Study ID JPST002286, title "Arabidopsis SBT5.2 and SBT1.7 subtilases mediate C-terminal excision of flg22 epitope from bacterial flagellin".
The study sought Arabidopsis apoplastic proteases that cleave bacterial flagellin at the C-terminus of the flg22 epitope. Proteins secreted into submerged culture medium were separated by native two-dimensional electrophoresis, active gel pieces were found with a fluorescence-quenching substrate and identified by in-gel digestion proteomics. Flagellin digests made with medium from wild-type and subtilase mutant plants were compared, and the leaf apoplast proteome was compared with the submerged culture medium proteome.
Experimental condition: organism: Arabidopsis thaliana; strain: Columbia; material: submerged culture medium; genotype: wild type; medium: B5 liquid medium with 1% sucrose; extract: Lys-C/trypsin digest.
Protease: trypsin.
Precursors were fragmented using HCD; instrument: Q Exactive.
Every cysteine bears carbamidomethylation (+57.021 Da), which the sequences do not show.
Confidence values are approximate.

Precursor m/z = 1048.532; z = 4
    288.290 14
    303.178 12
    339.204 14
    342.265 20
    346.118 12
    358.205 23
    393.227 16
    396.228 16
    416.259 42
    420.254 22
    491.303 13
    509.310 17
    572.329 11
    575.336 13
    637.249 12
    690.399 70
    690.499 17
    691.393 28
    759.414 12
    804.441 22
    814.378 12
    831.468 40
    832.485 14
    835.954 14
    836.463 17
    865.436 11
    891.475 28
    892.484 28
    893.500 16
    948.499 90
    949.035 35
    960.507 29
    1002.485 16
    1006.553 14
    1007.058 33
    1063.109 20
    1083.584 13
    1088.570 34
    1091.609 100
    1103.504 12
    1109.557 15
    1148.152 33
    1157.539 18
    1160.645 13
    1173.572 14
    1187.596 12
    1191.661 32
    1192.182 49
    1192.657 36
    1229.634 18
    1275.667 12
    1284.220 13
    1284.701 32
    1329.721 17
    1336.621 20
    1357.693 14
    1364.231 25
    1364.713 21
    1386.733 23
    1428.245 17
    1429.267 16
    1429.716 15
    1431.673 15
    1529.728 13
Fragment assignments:
y3 +AFR 393.227
y6 +PTV 690.399
y7 +N 804.441
y8 +S 891.475
y9 +G 948.499
y11 +LV 1160.645
y13 +PE 1386.733
y15 2+ +RQ 835.954
y16 2+ +L 892.484
y17 2+ +L 949.035
y18 2+ +D 1006.553
y19 2+ +L 1063.109
y20 2+ +G 1091.609
y21 2+ +L 1148.152
y22 2+ +S 1191.661
y24 2+ +GQ 1284.220
y25 2+ +C 1364.231
y27 2+ +GA 1428.245
b4 396.228
b5 +L 509.310
b10 1173.572
b11 +Y 1336.621
y5-H2O 575.336
y24-NH3 2+ 1275.667
b5-H2O 491.303
PIQ internal 339.204
CGQ internal 346.118
y15 2+ isotope 836.463
Rank 1: GPIQLSWNYNYGACGQSLGLDLLRQPELVGSNPTVAFR
Conf.: high, 99%
Matched intensity: 50%
Cleavages seen: 21 of 37
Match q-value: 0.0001
From protein: Endochitinase At2g43590 (At2g43590, O24658)
Neutral mass: 4190.099 Da
Order taken from the database: G1-Q4, S6-N10, G12-A13, G15-Q16, R24-Q25, P26-E27, L28-V29, P33-V35, A36-R38